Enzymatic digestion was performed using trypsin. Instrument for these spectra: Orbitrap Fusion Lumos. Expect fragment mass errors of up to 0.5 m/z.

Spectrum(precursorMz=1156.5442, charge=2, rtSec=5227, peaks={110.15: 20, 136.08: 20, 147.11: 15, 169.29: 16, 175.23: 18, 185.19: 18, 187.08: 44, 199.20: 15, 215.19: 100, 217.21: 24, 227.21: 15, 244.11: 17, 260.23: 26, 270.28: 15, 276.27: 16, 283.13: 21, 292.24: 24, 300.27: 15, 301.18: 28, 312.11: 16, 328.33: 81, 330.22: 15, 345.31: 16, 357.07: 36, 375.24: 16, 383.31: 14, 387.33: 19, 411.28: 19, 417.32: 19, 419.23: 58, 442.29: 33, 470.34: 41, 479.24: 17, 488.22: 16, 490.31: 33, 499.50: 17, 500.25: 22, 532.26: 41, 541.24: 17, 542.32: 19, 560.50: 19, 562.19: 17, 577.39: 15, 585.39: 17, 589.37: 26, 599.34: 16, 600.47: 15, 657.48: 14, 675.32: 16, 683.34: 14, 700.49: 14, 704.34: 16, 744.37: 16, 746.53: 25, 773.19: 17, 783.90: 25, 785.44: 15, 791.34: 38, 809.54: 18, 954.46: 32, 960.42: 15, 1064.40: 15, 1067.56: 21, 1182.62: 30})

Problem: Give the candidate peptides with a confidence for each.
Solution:
* TLLMGDDPTSVDLYSDVDDIK 99%

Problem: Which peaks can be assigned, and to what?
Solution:
147.11: y1
260.23: y2
375.24: y3
490.31: y4
589.37: y5
704.34: y6
791.34: y7
954.46: y8
1067.56: y9
1182.62: y10
783.90: y14++
215.19: b2
328.33: b3
746.53: b7
187.08: a2
300.27: a3
136.08: immonium Y